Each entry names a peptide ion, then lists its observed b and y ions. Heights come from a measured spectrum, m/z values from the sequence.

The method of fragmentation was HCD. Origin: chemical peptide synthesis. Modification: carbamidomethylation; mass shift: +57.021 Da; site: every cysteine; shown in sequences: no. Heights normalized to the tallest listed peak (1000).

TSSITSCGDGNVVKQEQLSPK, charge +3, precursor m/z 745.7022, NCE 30
(147.113 : 406) "y1"
(189.087 : 482) "b2"
(244.166 : 898) "y2"
(276.119 : 227) "b3"
(331.198 : 412) "y3"
(389.203 : 107) "b4"
(479.272 : 76) "y8 2+"
(490.251 : 115) "b5"
(572.340 : 146) "y5"
(663.872 : 216) "y12 2+"
(701.383 : 85) "y6"
(749.897 : 229) "y14 2+"
(829.912 : 473) "y15 2+"
(873.428 : 639) "y16 2+"
(923.952 : 1000) "y17 2+"
(957.536 : 289) "y8"
(980.494 : 150) "y18 2+"
(1024.010 : 237) "y19 2+"
(1056.605 : 166) "y9"

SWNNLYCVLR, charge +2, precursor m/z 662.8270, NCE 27
(175.119 : 152) "y1"
(274.119 : 562) "b2"
(288.203 : 142) "y2"
(387.271 : 86) "y3"
(388.162 : 56) "b3"
(502.204 : 94) "b4"
(526.271 : 32) "y8 2+"
(547.302 : 431) "y4"
(615.289 : 160) "b5"
(619.311 : 40) "y9 2+"
(710.365 : 1000) "y5"
(778.352 : 10) "b6"
(823.449 : 294) "y6"
(937.492 : 362) "y7"
(1051.535 : 884) "y8"

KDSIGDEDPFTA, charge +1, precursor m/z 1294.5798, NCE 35
(191.103 : 32) "y2"
(244.129 : 183) "b2"
(331.161 : 75) "b3"
(338.171 : 30) "y3"
(435.224 : 188) "y4"
(444.245 : 92) "b4"
(501.267 : 58) "b5"
(550.251 : 22) "y5"
(616.294 : 334) "b6"
(745.336 : 159) "b7"
(851.342 : 19) "y8"
(860.363 : 1000) "b8"
(1104.484 : 85) "b10"
(1205.532 : 58) "b11"

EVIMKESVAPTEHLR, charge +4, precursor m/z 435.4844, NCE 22
(175.119 : 33) "y1"
(229.118 : 83) "b2"
(251.473 : 64) "y6 3+"
(275.152 : 60) "y7 3+"
(288.203 : 30) "y2"
(376.706 : 1000) "y6 2+"
(412.225 : 682) "y7 2+"
(422.898 : 417) "y11 3+"
(425.262 : 92) "y3"
(461.759 : 33) "y8 2+"
(466.578 : 825) "y12 3+"
(504.273 : 781) "y13 3+"
(505.275 : 202) "y9 2+"
(537.296 : 478) "y14 3+"
(554.305 : 73) "y4"
(569.796 : 153) "y10 2+"
(633.844 : 141) "y11 2+"
(655.352 : 121) "y5"
(699.364 : 30) "y12 2+"
(752.405 : 170) "y6"
(823.442 : 58) "y7"

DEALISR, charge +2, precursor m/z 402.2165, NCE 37
(175.119 : 500) "y1"
(244.663 : 8) "y4 2+"
(245.077 : 998) "b2"
(262.151 : 422) "y2"
(316.114 : 174) "b3"
(375.235 : 657) "y3"
(488.319 : 608) "y4"
(559.356 : 1000) "y5"
(688.399 : 21) "y6"

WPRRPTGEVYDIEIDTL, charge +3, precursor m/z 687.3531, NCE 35
(132.102 : 101) "y1"
(233.150 : 119) "y2"
(348.177 : 9) "y3"
(490.757 : 46) "b8 2+"
(540.291 : 37) "b9 2+"
(596.342 : 13) "b4"
(621.823 : 48) "b10 2+"
(679.336 : 1000) "b11 2+"
(735.878 : 151) "b12 2+"
(800.399 : 595) "b13 2+"
(856.941 : 39) "b14 2+"
(914.455 : 244) "b15 2+"
(964.979 : 11) "b16 2+"

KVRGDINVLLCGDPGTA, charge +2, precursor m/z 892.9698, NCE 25
(191.103 : 57) "y2"
(345.177 : 1000) "y4"
(384.272 : 27) "b3"
(460.204 : 54) "y5"
(498.303 : 66) "b9 2+"
(554.846 : 27) "b10 2+"
(556.320 : 75) "b5"
(634.861 : 45) "b11 2+"
(677.256 : 117) "y7"
(720.885 : 443) "b13 2+"
(769.411 : 45) "b14 2+"
(783.447 : 56) "b7"
(790.340 : 76) "y8"
(797.922 : 48) "b15 2+"
(848.446 : 370) "b16 2+"
(882.516 : 124) "b8"
(903.424 : 65) "y9"
(995.600 : 131) "b9"
(1108.684 : 229) "b10"
(1268.714 : 34) "b11"
(1440.763 : 287) "b13"

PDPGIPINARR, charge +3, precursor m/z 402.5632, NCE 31
(175.119 : 158) "y1"
(213.087 : 159) "b2"
(363.722 : 291) "y6 2+"
(420.264 : 51) "y7 2+"
(448.775 : 181) "y8 2+"
(497.301 : 1000) "y9 2+"
(516.300 : 24) "y4"
(554.815 : 41) "y10 2+"
(726.437 : 91) "y6"

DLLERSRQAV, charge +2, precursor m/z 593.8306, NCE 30
(118.086 : 27) "y1"
(189.123 : 33) "y2"
(229.118 : 123) "b2"
(317.182 : 13) "y3"
(342.202 : 33) "b3"
(358.712 : 155) "y6 2+"
(423.233 : 9) "y7 2+"
(435.743 : 93) "b7 2+"
(473.283 : 16) "y4"
(479.775 : 34) "y8 2+"
(499.773 : 60) "b8 2+"
(535.291 : 73) "b9 2+"
(536.317 : 1000) "y9 2+"
(560.315 : 59) "y5"
(627.346 : 27) "b5"
(714.378 : 7) "b6"
(716.416 : 6) "y6"
(870.479 : 17) "b7"

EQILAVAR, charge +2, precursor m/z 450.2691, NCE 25
(175.119 : 55) "y1"
(246.156 : 243) "y2"
(258.108 : 304) "b2"
(265.176 : 37) "y5 2+"
(321.719 : 73) "y6 2+"
(345.224 : 390) "y3"
(371.193 : 82) "b3"
(385.748 : 12) "y7 2+"
(416.262 : 1000) "y4"
(484.277 : 10) "b4"
(529.346 : 983) "y5"
(555.314 : 6) "b5"
(642.430 : 674) "y6"
(654.382 : 2) "b6"
(770.488 : 3) "y7"

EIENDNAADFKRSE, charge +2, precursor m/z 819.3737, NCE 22
(243.134 : 173) "b2"
(372.177 : 106) "b3"
(391.194 : 381) "y3"
(486.219 : 37) "b4"
(519.289 : 173) "y4"
(576.768 : 42) "y10 2+"
(601.246 : 281) "b5"
(633.789 : 525) "y11 2+"
(666.357 : 649) "y5"
(698.310 : 1000) "y12 2+"
(702.331 : 317) "b12 2+"
(715.289 : 51) "b6"
(745.847 : 150) "b13 2+"
(754.852 : 390) "y13 2+"
(781.384 : 266) "y6"
(786.326 : 113) "b7"
(852.421 : 292) "y7"
(857.364 : 62) "b8"
(923.458 : 154) "y8"
(972.391 : 185) "b9"
(1037.501 : 415) "y9"
(1119.459 : 51) "b10"
(1152.528 : 115) "y10"
(1266.571 : 124) "y11"
(1395.614 : 95) "y12"

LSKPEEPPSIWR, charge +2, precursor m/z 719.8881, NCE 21
(175.119 : 69) "y1"
(329.218 : 203) "b3"
(555.783 : 92) "y9 2+"
(619.830 : 328) "y10 2+"
(663.346 : 96) "y11 2+"
(684.356 : 250) "b6"
(755.420 : 310) "y6"
(884.462 : 120) "y7"
(1110.558 : 1000) "y9"

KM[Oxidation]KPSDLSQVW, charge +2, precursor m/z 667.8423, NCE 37
(205.097 : 1000) "y1"
(276.138 : 310) "b2"
(304.166 : 282) "y2"
(352.176 : 70) "b6 2+"
(404.233 : 101) "b3"
(408.718 : 62) "b7 2+"
(452.234 : 112) "b8 2+"
(516.263 : 184) "b9 2+"
(565.797 : 74) "b10 2+"
(703.344 : 166) "b6"
(816.428 : 165) "b7"
(903.460 : 135) "b8"
(1031.519 : 191) "b9"

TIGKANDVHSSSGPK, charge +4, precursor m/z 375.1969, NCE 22
(147.113 : 6) "y1"
(215.139 : 59) "b2"
(281.645 : 5) "y6 2+"
(301.187 : 4) "y3"
(350.175 : 57) "y7 2+"
(388.219 : 17) "y4"
(399.709 : 190) "y8 2+"
(400.219 : 81) "b8 2+"
(409.542 : 16) "y12 3+"
(428.549 : 1000) "y13 3+"
(457.222 : 21) "y9 2+"
(466.244 : 246) "y14 3+"
(475.251 : 26) "y5"
(514.244 : 22) "y10 2+"
(549.762 : 209) "y11 2+"
(562.283 : 85) "y6"
(613.810 : 15) "y12 2+"
(642.321 : 36) "y13 2+"
(699.342 : 31) "y7"
(700.362 : 7) "b7"